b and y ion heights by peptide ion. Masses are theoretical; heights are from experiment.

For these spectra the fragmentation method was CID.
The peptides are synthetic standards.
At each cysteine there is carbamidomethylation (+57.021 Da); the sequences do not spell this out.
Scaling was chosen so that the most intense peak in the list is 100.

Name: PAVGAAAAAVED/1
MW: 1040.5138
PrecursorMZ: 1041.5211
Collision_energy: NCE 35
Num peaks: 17
325.19 4 b4
362.16 1 y3
396.22 11 b5
433.19 1 y4
467.26 20 b6
504.23 1 y5
538.30 25 b7
575.27 1 y6
609.34 50 b8
646.30 2 y7
680.37 100 b9
717.34 1 y8
774.36 2 y9
779.44 97 b10
873.43 3 y10
908.48 70 b11
944.47 1 y11

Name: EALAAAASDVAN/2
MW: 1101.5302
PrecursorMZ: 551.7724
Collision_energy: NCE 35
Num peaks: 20
201.09 4 b2
204.10 9 y2
303.17 3 y3
314.17 7 b3
385.21 9 b4
418.19 20 y4
456.25 35 b5
505.23 83 y5
527.28 73 b6
576.26 76 y6
598.32 84 b7
647.30 51 y7
685.35 25 b8
718.34 19 y8
789.37 14 y9
800.38 5 b9
899.45 34 b10
902.46 3 y10
970.48 100 b11
973.49 1 y11

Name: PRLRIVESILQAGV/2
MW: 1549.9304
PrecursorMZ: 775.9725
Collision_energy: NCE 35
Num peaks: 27
246.14 2 y3
254.16 4 b2
367.25 1 b3
374.20 6 y4
432.77 18 b7^2+
476.29 9 b8^2+
487.29 5 y5
523.35 7 b4
532.83 8 b9^2+
589.37 35 b10^2+
600.37 3 y6
636.43 6 b5
649.40 1 y12^2+
653.40 100 b11^2+
687.40 14 y7
688.92 33 b12^2+
717.43 67 b13^2+
735.50 9 b6
816.45 1 y8
864.54 29 b7
951.57 2 b8
1028.60 1 y10
1064.66 7 b9
1177.74 6 b10
1184.70 2 y11
1297.78 9 y12
1305.80 1 b11

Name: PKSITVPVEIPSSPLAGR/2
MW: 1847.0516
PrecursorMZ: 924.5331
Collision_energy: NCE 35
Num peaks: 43
303.18 1 y3
313.19 1 b3
416.26 1 y4
426.27 2 b4
449.26 1 y9^2+
476.28 1 b9^2+
513.31 3 y5
527.32 1 b5
563.32 1 y11^2+
581.35 1 b11^2+
600.35 1 y6
626.39 47 b6
661.38 1 y13^2+
668.38 1 b13^2+
687.38 1 y7
711.90 1 y14^2+
723.44 1 b7
768.44 1 y15^2+
773.45 1 b15^2+
784.43 20 y8
808.97 1 b16^2+
811.96 1 y16^2+
822.51 4 b8
837.48 1 b17^2+
876.01 1 y17^2+
897.52 9 y9
951.55 4 b9
1026.56 3 y10
1064.64 13 b10
1125.63 2 y11
1161.69 1 b11
1222.68 100 y12
1248.72 1 b12
1321.75 6 y13
1335.75 1 b13
1422.80 7 y14
1432.80 1 b14
1535.88 1 y15
1545.89 1 b15
1616.93 1 b16
1622.91 3 y16
1673.95 1 b17
1751.01 1 y17

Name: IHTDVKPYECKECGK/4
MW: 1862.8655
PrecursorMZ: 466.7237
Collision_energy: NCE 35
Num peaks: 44
147.11 1 y1
204.13 1 y2
232.13 1 b6^3+
234.12 4 b4^2+
247.11 1 y4^2+
251.15 17 b2
261.12 1 y6^3+
264.49 1 b7^3+
304.13 1 y7^3+
311.15 1 y5^2+
347.70 1 b6^2+
352.20 1 b3
361.85 1 b9^3+
364.16 2 y3
390.84 16 y9^3+
391.17 16 y6^2+
396.22 1 b7^2+
433.53 2 y10^3+
455.69 1 y7^2+
457.90 3 b11^3+
477.76 1 b8^2+
493.21 2 y4
500.91 1 b12^3+
537.22 1 y8^2+
538.58 19 y13^3+
542.28 3 b9^2+
554.25 1 b13^3+
566.29 4 b5
573.26 1 b14^3+
585.75 100 y9^2+
621.30 1 y5
622.29 1 b10^2+
649.80 2 y10^2+
686.34 1 b11^2+
694.39 1 b6
699.33 1 y11^2+
756.84 1 y12^2+
781.33 1 y6
791.44 1 b7
807.37 1 y13^2+
910.38 1 y7
1073.44 1 y8
1083.55 1 b9
1170.49 1 y9

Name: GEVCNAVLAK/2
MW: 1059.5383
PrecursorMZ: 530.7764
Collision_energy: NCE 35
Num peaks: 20
187.07 10 b2
218.15 12 y2
251.17 1 y5^2+
286.14 12 b3
308.19 1 y6^2+
331.23 27 y3
388.21 2 y7^2+
430.30 11 y4
437.74 100 y8^2+
446.17 17 b4
501.34 7 y5
502.27 4 y9^2+
560.21 2 b5
615.38 19 y6
631.25 6 b6
730.32 13 b7
775.41 57 y7
843.40 17 b8
874.48 27 y8
914.44 26 b9

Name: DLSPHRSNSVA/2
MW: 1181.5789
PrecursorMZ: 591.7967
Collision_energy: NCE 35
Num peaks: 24
189.12 2 y2
229.12 6 b2
276.16 1 y3
316.15 8 b3
317.17 2 y6^2+
385.70 22 y7^2+
390.20 11 y4
413.20 1 b4
434.23 100 y8^2+
454.22 16 b8^2+
477.74 52 y9^2+
534.28 60 y10^2+
547.27 46 b10^2+
550.26 6 b5
633.33 13 y6
706.36 9 b6
770.39 8 y7
793.40 4 b7
867.44 41 y8
907.44 5 b8
954.48 10 y9
994.47 5 b9
1067.56 1 y10
1093.54 1 b10

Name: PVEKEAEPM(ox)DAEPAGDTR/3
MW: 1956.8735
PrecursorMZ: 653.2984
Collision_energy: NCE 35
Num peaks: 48
196.10 1 y3^2+
197.13 3 b2
227.64 1 b4^2+
260.13 1 y5^2+
276.17 31 y2
292.16 1 b5^2+
308.66 9 y6^2+
326.17 4 b3
327.68 1 b6^2+
373.18 1 y7^2+
391.19 2 y3
392.20 1 b7^2+
440.72 3 b8^2+
448.22 6 y4
454.27 2 b4
466.21 2 y9^2+
514.24 18 b9^2+
519.25 7 y5
539.73 6 y10^2+
571.76 25 b10^2+
583.31 5 b5
588.25 100 y11^2+
607.27 19 b11^2+
616.30 74 y6
652.77 1 y12^2+
671.80 28 b12^2+
688.29 3 y13^2+
745.35 22 y7
752.81 1 y14^2+
755.84 4 b14^2+
783.39 70 b7
784.35 20 b15^2+
816.38 23 y8
816.86 23 y15^2+
841.86 36 b16^2+
881.38 38 y16^2+
892.39 2 b17^2+
930.92 5 y17^2+
931.41 24 y9
1027.48 7 b9
1078.45 2 y10
1142.50 2 b10
1175.50 2 y11
1213.54 5 b11
1304.54 1 y12
1342.58 6 b12
1439.64 1 b13
1504.62 1 y14